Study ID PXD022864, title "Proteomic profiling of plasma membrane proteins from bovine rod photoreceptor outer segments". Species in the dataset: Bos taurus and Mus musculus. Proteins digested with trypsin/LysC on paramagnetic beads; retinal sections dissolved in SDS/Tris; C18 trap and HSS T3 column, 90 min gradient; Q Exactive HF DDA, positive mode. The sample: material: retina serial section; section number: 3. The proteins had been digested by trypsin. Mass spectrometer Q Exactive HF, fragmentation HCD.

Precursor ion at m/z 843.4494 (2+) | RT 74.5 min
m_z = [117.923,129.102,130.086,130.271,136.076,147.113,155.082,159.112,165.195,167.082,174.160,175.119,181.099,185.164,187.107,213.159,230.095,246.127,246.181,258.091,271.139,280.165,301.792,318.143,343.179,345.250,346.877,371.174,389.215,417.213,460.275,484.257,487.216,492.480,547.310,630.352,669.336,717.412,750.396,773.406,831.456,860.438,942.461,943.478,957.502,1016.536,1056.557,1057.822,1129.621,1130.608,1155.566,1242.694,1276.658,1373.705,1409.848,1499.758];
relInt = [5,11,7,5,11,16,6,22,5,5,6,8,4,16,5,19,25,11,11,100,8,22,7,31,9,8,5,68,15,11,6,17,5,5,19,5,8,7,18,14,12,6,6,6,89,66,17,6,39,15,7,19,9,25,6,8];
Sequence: SVPC(cam)ILGQNGISDVVK
Match probability: 99%
Alternative assignments: none in contention
PTMs: carbamidomethylation on C4; Molecular formula: C72H124N20O24S; Calculated mass: 1684.8818 Da; Matched intensity: 39%; Bonds covered: 11 of 15; Measured neutral mass: 1684.884 Da; Termini: one end was not made by the enzyme
Annotated peaks: 129.10 = y1-H2O; 130.09 = y1-NH3; 147.11 = y1; 159.11 = a2; 187.11 = b2; 246.18 = y2; 345.25 = y3; 371.17 = PC(cam)I internal; 460.28 = y4; 484.26 = PC(cam)IL internal; 547.31 = y5; 669.34 = PC(cam)ILGQ internal; 717.41 = y7; 750.40 = y14(2+); 831.46 = y8; 1016.54 = y10; 1129.62 = y11; 1242.69 = y12